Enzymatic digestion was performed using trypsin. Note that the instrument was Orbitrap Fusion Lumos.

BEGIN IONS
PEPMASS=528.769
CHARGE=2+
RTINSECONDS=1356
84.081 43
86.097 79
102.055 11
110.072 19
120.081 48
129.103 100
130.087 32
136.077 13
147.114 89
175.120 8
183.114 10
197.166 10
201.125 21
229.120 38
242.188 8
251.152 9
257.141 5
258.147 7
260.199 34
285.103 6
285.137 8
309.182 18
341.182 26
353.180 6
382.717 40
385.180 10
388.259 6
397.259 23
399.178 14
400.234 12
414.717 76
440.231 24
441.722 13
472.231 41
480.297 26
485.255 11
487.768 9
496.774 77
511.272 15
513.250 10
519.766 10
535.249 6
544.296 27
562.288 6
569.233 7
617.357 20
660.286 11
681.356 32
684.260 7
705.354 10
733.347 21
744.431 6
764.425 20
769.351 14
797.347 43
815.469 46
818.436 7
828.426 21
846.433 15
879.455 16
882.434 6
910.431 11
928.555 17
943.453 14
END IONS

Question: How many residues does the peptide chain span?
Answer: Peptide length = 8 residues.

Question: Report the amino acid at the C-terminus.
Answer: K (lysine).

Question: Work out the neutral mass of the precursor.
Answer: Using (m/z − 1.00728) × 2, the mass is 1055.523 Da.

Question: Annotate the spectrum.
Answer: 147.114: y1 | 260.199: y2 | 397.259: y3 | 544.296: y4 | 681.356: y5 | 341.182: y5^2 | 828.426: y6 | 414.717: y6^2 | 943.453: y7 | 472.231: y7^2 | 229.120: b2 | 513.250: b4 | 660.286: b5 | 797.347: b6 | 399.178: b6^2 | 910.431: b7 | 129.103: y1-H2O | 130.087: y1-NH3 | 242.188: y2-H2O | 480.297: y4-CH4SO | 617.357: y5-CH4SO | 309.182: y5-CH4SO^2 | 764.425: y6-CH4SO | 382.717: y6-CH4SO^2 | 879.455: y7-CH4SO | 440.231: y7-CH4SO^2 | 733.347: b6-CH4SO | 846.433: b7-CH4SO | 201.125: a2 | 485.255: a4 | 769.351: a6 | 882.434: a7 | 496.774: parent-CH4SO^2 | 519.766: parent-H2O^2 | 251.152: internal-HI | 257.141: internal-FH-CO | 285.103: internal-HM(+15.99) | 285.137: internal-FH | 535.249: internal-HM(+15.99)HI | 569.233: internal-FHM(+15.99)H | 84.081: imm. K-NH3 | 86.097: imm. L/I | 110.072: imm. H | 120.081: imm. F

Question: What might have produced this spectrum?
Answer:
1) LDFHM(+15.99)HIK, probability 99%

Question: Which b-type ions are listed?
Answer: b2, b4, b5, b6 and b7.

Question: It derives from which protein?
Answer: Lipid kinase (CTI16_05730, A0A2G8I532), residues 192 to 199; it is shared, with other genes numbering 9.

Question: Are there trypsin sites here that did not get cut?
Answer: No.